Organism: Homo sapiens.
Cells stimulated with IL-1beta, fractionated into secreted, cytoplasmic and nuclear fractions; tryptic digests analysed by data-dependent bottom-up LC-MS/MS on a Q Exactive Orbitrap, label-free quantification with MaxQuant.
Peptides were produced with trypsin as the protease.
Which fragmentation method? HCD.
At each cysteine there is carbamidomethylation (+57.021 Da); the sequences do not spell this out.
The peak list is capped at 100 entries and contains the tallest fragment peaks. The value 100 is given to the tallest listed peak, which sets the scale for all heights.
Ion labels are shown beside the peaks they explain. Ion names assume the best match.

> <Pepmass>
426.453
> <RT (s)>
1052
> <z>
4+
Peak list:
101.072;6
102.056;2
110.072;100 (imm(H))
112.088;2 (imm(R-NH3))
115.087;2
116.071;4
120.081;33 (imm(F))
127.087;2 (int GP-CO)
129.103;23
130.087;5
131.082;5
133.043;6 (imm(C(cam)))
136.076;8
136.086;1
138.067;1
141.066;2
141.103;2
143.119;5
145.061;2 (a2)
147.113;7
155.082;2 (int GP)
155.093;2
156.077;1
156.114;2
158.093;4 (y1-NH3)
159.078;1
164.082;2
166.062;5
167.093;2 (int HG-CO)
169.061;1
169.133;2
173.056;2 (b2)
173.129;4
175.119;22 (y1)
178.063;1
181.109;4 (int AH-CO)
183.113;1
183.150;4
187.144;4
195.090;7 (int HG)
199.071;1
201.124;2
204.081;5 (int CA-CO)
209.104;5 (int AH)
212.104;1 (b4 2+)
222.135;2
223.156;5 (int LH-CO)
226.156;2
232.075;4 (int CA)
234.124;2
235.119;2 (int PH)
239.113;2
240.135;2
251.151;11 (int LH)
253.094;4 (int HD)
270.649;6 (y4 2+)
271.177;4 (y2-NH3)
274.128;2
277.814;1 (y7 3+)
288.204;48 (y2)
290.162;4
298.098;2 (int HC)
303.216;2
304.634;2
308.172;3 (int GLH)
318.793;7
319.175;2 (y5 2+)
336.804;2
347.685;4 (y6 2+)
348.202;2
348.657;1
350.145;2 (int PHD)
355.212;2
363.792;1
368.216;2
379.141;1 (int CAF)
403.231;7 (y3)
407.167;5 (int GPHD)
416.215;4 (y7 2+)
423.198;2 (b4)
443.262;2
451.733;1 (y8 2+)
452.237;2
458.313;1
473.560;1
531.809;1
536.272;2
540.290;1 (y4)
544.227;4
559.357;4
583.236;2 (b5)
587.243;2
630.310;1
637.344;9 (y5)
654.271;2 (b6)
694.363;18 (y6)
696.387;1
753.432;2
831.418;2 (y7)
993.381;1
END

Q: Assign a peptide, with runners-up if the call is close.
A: N(+0.98)GLHCAFAHGPHDLR (almost certain)

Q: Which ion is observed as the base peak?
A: It is imm(H) at m/z 110.072: the immonium ion of histidine.